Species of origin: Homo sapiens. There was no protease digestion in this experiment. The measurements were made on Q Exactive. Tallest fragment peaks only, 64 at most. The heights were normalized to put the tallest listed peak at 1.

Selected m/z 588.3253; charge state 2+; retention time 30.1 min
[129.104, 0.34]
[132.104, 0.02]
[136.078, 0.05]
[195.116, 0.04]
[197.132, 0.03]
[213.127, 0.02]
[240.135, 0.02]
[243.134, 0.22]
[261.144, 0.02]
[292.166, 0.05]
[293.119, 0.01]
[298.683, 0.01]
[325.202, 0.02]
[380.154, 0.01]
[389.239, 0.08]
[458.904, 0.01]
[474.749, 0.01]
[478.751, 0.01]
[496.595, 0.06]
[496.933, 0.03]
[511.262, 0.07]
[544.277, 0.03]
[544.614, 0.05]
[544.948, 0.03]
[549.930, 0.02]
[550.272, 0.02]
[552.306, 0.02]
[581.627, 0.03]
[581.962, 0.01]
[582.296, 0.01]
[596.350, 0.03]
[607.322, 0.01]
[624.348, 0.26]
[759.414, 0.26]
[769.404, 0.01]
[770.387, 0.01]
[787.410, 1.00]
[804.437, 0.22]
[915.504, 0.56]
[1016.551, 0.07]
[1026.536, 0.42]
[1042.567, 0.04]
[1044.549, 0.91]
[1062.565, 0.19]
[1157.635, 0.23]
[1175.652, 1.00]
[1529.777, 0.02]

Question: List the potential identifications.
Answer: APRGELYKEL, probability 0.99

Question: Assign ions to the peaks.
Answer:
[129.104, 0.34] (none)
[132.104, 0.02] (y(1))
[136.078, 0.05] (imm(Y))
[195.116, 0.04] (none)
[197.132, 0.03] (none)
[213.127, 0.02] (none)
[240.135, 0.02] (none)
[243.134, 0.22] (y(2)-H2O)
[261.144, 0.02] (y(2))
[292.166, 0.05] (internal YK)
[293.119, 0.01] (none)
[298.683, 0.01] (none)
[325.202, 0.02] (b(3))
[380.154, 0.01] (none)
[389.239, 0.08] (y(3))
[458.904, 0.01] (none)
[474.749, 0.01] (none)
[478.751, 0.01] (none)
[496.595, 0.06] (none)
[496.933, 0.03] (none)
[511.262, 0.07] (b(5))
[544.277, 0.03] (none)
[544.614, 0.05] (none)
[544.948, 0.03] (none)
[549.930, 0.02] (none)
[550.272, 0.02] (none)
[552.306, 0.02] (y(4))
[581.627, 0.03] (none)
[581.962, 0.01] (none)
[582.296, 0.01] (none)
[596.350, 0.03] (a(6))
[607.322, 0.01] (b(6)-NH3)
[624.348, 0.26] (b(6))
[759.414, 0.26] (a(7))
[769.404, 0.01] (b(7)-H2O)
[770.387, 0.01] (b(7)-NH3)
[787.410, 1.00] (b(7))
[804.437, 0.22] (none)
[915.504, 0.56] (b(8))
[1016.551, 0.07] (a(9))
[1026.536, 0.42] (b(9)-H2O)
[1042.567, 0.04] (none)
[1044.549, 0.91] (b(9))
[1062.565, 0.19] (none)
[1157.635, 0.23] (none)
[1175.652, 1.00] (none)
[1529.777, 0.02] (none)